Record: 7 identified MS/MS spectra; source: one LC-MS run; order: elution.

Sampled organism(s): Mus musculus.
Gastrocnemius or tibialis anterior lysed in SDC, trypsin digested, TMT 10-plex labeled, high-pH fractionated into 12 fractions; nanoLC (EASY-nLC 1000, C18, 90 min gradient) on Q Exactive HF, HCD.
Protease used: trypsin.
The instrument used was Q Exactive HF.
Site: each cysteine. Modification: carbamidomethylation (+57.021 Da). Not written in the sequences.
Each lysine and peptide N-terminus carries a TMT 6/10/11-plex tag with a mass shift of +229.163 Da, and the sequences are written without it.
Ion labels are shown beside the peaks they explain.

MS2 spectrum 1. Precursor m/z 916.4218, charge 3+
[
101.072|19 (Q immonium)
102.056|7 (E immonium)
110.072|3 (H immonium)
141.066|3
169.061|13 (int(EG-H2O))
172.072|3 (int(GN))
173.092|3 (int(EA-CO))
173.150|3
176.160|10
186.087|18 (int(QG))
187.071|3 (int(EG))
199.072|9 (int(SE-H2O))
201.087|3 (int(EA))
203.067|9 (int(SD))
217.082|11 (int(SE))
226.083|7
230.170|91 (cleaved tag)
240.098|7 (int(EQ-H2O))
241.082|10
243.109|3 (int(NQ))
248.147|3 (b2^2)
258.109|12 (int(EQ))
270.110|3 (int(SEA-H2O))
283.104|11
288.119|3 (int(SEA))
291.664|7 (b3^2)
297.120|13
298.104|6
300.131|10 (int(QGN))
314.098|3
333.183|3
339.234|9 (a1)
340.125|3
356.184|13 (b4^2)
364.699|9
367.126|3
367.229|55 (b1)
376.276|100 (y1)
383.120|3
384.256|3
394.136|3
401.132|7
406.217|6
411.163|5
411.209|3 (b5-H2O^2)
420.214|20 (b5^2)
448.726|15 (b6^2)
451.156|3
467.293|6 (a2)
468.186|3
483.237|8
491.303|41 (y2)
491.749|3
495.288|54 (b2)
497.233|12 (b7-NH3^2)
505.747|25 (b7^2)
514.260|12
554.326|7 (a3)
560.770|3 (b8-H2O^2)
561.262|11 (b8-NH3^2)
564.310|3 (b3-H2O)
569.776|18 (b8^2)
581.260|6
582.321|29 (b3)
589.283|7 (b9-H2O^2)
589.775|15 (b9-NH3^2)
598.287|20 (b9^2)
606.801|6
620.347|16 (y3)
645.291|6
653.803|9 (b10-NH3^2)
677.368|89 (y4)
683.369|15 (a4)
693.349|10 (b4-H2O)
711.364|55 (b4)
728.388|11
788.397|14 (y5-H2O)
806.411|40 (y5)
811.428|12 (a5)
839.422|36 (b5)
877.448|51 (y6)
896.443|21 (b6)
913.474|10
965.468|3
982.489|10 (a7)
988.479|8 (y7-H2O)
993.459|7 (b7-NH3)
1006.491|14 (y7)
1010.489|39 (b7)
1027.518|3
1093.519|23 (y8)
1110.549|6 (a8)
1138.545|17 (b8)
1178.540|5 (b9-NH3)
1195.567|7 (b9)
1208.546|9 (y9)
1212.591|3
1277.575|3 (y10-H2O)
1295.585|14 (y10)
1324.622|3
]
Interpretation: HQSEQGNQGQESDSEAEGEDK
Match confidence: 99%
Close rivals: nothing close
Mods: only the fixed ones | Chemical formula: C103[13C]8H173N31[15N]2O48 | Share of listed intensity explained: 86% | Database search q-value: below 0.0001 | Observed mass: 2746.244 Da

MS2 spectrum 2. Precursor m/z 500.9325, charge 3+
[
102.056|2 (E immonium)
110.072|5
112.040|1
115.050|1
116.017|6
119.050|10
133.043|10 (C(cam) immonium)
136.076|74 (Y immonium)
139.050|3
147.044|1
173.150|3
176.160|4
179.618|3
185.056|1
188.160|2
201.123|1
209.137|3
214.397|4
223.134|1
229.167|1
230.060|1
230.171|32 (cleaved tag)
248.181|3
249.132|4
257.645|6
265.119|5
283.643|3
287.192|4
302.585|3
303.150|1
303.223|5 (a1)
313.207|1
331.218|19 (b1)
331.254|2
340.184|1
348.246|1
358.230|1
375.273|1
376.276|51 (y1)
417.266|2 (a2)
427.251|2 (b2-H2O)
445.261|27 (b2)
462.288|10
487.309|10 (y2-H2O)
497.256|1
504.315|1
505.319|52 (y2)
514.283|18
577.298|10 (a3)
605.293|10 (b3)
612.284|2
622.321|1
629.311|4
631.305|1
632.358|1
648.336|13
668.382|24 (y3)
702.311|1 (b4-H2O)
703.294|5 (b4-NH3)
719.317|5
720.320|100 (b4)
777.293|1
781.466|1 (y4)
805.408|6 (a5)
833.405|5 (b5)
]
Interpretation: TNCDLYEK
Match confidence: 99%
Close rivals: nothing close
Mods: only the fixed ones | Chemical formula: C59[13C]8H107N13[15N]2O21S | Share of listed intensity explained: 75% | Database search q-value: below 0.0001 | Observed mass: 1499.776 Da

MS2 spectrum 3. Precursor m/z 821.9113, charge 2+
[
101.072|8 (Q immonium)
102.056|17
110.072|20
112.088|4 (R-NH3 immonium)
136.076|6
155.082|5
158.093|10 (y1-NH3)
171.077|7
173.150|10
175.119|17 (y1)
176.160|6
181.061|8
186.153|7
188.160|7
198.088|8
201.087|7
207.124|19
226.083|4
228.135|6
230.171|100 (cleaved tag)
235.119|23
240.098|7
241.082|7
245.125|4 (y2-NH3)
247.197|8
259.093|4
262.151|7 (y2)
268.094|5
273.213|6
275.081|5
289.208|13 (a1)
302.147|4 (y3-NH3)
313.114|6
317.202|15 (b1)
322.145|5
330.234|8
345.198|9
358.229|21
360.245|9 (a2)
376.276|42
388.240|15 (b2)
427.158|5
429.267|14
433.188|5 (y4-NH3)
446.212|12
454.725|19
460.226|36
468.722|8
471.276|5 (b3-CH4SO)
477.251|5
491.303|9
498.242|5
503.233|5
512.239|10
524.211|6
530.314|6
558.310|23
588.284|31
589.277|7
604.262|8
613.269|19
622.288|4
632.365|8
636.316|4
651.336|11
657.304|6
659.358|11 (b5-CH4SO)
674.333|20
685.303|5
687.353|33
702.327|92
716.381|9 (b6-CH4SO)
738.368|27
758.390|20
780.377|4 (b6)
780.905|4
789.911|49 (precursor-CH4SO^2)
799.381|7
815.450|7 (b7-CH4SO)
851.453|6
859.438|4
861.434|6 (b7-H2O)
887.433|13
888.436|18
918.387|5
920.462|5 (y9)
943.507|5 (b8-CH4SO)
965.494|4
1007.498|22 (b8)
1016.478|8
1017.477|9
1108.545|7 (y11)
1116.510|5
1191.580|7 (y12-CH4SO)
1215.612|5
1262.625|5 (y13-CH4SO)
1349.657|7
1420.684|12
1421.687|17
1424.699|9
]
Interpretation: SAM[Oxidation]TSGVQSVMGSR
Match confidence: 90%
Close rivals: nothing close
Mods: oxidation on M3 | Chemical formula: C62[13C]4H116N19[15N]O24S2 | Share of listed intensity explained: 29% | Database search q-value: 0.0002 | Observed mass: 1641.808 Da

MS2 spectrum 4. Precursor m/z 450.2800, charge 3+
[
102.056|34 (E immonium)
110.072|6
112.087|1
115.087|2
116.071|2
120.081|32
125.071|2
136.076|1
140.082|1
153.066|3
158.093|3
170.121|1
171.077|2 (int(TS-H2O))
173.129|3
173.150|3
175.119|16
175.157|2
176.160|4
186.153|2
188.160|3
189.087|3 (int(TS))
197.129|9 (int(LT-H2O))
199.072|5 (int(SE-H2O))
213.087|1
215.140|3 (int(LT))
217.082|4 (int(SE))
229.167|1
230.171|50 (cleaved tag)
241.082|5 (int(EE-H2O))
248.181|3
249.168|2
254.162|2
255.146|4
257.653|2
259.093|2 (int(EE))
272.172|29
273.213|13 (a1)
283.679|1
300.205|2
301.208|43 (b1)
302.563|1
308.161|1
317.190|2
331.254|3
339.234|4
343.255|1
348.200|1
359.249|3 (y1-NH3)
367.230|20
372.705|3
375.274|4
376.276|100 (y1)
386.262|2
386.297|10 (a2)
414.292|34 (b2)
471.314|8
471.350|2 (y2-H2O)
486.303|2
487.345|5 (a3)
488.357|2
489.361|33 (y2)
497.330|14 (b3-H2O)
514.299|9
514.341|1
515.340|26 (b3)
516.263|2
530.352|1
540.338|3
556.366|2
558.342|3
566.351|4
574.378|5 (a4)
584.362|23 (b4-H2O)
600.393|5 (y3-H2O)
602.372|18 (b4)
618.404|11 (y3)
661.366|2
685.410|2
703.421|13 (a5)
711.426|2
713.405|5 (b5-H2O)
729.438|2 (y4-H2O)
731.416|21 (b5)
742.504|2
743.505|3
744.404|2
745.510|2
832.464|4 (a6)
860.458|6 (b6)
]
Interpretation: ALTSEEIK
Match confidence: 90%
Close rivals: nothing close
Mods: only the fixed ones | Chemical formula: C54[13C]8H107N11[15N]2O19 | Share of listed intensity explained: 69% | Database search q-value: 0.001 | Observed mass: 1347.818 Da

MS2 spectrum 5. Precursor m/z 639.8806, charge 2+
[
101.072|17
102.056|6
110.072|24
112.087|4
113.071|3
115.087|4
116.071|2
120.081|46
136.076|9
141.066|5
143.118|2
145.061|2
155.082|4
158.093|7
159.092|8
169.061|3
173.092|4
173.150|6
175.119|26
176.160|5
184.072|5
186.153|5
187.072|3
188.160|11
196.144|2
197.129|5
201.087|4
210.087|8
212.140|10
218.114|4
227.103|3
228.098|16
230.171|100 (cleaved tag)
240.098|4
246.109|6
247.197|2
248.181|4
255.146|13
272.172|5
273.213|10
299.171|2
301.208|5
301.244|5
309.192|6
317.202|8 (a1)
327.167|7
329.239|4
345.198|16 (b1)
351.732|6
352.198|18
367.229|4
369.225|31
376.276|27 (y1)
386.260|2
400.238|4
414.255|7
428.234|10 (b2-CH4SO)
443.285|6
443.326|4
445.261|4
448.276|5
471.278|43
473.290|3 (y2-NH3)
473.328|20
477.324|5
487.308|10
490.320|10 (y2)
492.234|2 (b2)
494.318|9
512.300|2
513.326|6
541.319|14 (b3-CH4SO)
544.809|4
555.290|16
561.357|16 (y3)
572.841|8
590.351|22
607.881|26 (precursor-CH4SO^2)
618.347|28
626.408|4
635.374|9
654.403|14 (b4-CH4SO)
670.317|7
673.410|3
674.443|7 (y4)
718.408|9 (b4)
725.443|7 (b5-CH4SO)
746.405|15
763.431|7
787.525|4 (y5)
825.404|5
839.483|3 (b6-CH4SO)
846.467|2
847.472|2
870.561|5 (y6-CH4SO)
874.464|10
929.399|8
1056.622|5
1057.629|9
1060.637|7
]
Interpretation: DM[Oxidation]LLANK
Match confidence: 90%
Close rivals: nothing close
Mods: oxidation on M2 | Chemical formula: C50[13C]8H101N11[15N]2O16S | Share of listed intensity explained: 29% | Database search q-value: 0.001 | Observed mass: 1277.747 Da

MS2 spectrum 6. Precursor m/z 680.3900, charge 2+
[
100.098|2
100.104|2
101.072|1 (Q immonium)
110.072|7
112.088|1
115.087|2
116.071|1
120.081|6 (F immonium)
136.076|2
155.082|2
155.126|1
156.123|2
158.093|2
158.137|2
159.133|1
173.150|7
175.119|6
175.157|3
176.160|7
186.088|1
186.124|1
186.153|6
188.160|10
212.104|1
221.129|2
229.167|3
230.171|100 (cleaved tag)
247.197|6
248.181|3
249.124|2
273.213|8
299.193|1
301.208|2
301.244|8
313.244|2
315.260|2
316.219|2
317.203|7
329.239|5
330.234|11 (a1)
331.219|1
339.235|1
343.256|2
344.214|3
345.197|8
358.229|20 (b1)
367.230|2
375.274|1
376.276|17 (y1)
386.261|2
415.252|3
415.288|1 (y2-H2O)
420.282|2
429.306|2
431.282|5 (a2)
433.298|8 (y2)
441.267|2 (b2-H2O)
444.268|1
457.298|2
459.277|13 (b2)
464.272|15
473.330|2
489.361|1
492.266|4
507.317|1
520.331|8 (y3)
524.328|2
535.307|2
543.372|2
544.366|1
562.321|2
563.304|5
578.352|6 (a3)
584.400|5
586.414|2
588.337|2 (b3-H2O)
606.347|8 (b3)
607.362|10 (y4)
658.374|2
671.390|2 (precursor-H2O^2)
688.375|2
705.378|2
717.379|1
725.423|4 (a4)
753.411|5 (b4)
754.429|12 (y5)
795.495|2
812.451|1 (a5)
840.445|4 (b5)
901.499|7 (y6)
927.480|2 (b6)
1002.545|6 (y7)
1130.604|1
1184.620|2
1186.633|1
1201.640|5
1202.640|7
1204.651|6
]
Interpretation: QTFFSSGK
Match confidence: 99%
Close rivals: nothing close
Mods: only the fixed ones | Chemical formula: C57[13C]8H100N12[15N]2O17 | Share of listed intensity explained: 53% | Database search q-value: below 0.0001 | Observed mass: 1358.765 Da

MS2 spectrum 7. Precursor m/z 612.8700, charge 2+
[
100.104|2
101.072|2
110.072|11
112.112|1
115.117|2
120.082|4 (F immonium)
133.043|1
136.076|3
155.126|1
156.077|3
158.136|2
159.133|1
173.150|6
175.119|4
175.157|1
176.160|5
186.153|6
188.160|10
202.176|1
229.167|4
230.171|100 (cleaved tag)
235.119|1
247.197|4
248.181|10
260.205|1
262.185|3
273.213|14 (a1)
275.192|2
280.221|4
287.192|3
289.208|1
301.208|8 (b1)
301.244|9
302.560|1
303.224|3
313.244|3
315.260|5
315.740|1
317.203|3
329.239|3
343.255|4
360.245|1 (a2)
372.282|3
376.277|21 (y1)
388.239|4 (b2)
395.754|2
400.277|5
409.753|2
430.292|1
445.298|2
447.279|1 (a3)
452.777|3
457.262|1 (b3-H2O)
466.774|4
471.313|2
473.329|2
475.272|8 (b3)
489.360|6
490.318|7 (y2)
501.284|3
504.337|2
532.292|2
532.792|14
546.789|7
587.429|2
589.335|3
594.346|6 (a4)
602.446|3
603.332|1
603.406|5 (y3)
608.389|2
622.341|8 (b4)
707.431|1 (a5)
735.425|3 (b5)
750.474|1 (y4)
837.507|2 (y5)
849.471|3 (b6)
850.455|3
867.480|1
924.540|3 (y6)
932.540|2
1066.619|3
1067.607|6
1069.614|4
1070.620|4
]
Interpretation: ASSFLNK
Match confidence: 90%
Close rivals: nothing close
Mods: only the fixed ones | Chemical formula: C50[13C]8H95N11[15N]2O15 | Share of listed intensity explained: 48% | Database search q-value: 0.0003 | Observed mass: 1223.725 Da